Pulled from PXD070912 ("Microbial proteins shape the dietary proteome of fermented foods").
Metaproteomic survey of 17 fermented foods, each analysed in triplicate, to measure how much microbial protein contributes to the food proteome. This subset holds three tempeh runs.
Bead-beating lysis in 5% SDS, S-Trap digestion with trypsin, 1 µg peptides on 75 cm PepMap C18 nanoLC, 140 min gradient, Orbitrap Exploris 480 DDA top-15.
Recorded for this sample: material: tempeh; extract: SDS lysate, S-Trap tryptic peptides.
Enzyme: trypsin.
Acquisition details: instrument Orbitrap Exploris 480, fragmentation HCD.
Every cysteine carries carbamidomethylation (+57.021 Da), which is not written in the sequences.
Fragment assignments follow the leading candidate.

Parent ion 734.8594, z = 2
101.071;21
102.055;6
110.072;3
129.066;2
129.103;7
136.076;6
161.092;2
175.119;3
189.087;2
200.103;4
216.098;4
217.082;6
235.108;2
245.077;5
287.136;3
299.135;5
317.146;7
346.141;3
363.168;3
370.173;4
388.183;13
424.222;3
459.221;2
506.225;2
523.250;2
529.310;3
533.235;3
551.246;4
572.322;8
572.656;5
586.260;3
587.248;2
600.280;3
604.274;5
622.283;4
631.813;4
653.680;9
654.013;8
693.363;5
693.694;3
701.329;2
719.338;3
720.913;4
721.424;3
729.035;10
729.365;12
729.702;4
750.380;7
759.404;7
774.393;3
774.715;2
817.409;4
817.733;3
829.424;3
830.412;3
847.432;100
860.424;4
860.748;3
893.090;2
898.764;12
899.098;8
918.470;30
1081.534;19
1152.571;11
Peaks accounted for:
101.071  immonium Q
129.103  y1-18
136.076  immonium Y
161.092  a2
189.087  b2
200.103  QA internal
216.098  SQ internal
235.108  AY internal
287.136  SQA internal
299.135  b3-18
317.146  b3
363.168  QAY internal
370.173  b4-18
388.183  b4
424.222  y7^2
523.250  a5
533.235  b5-18
551.246  b5
600.280  PPNYQ internal
604.274  b6-18
622.283  b6
631.813  y11-18^2
701.329  b7-18
719.338  b7
750.380  y6
829.424  y7-18
830.412  y7-17
847.432  y7
918.470  y8
1081.534  y9
1152.571  y10
Call: TSQAYAPPNYQTK [almost certain]
Elemental formula: C65H97N17O22 | Theoretical neutral mass: 1467.6994 Da | Precursor mass error: +3.3 ppm | Neutral mass: 1467.704 Da